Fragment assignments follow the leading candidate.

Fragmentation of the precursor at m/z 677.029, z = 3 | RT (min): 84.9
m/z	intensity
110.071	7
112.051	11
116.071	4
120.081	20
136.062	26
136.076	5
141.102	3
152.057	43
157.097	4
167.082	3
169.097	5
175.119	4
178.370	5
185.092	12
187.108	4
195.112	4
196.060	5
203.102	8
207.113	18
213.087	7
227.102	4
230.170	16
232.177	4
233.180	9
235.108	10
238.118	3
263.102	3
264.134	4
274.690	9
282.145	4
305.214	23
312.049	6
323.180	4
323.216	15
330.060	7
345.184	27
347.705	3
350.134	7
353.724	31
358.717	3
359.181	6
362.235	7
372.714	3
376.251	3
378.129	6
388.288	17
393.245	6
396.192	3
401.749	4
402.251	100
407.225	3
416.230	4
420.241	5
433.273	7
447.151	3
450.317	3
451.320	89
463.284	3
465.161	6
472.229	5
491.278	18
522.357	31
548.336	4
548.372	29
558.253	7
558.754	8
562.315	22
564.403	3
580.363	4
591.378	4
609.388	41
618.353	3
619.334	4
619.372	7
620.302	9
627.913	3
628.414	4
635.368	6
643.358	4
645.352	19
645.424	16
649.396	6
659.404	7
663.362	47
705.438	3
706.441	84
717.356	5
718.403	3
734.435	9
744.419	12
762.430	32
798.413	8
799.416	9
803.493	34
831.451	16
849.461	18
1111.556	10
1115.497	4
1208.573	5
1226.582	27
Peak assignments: 451.320: y1 +K[TMTpro] | 522.357: y2 +A | 609.388: y3 +S | 706.441: y4 +P | 353.724: y4++ | 803.493: y5 +P | 402.251: y5++ | 362.235: b1 +[TMTpro]-G | 491.278: b2 +E | 562.315: b3 +A | 663.362: b4 +T | 762.430: b5 +V | 849.461: b6 +S | 1111.556: b8 +FD | 1226.582: b9 +D | 591.378: y3-H2O | 393.245: y5-H2O++ | 645.352: b4-H2O | 744.419: b5-H2O | 831.451: b6-H2O | 1208.573: b9-H2O | 463.284: a2 | 635.368: a4 | 734.435: a5 | 157.097: int. PS-CO | 167.082: int. PS-H2O | 169.097: int. VS-H2O | 185.092: int. PS | 187.108: int. VS | 195.112: int. PP | 207.113: int. SF-CO | 213.087: int. DP | 235.108: int. SF | 263.102: int. FD | 264.134: int. PPS-H2O | 282.145: int. PPS | 350.134: int. SFD | 378.129: int. FDD | 465.161: int. SFDD | 120.081: immonium F | 305.214: cleaved tag
Candidate sequences:
1) [TMTpro]-GEATVSFDDPPSAK[TMTpro] 0.99
Modifications: a TMTpro tag on the N-terminus and a TMTpro tag on K14
Formula: C77[13C]14H143N17[15N]4O30
Cleavages seen: 12 of 13
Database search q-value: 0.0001
Measured neutral mass: 2028.065 Da
Order taken from the database: F7-D8

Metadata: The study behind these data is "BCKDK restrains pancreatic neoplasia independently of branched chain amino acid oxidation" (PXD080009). The sample was obtained from Mus musculus. Mouse pancreas tissue from a KRAS G12D PanIN model was analysed to study the role of BCKDK and BCKDH complex loss in pancreatic neoplasia. Phosphopeptides were enriched and quantified with TMT 16-plex labelling. Recorded for this sample: material: pancreas tissue; extract: phosphopeptide enrichment (Fe-NTA). Digest: trypsin. Fragmentation by HCD; spectra measured on Orbitrap Fusion Lumos.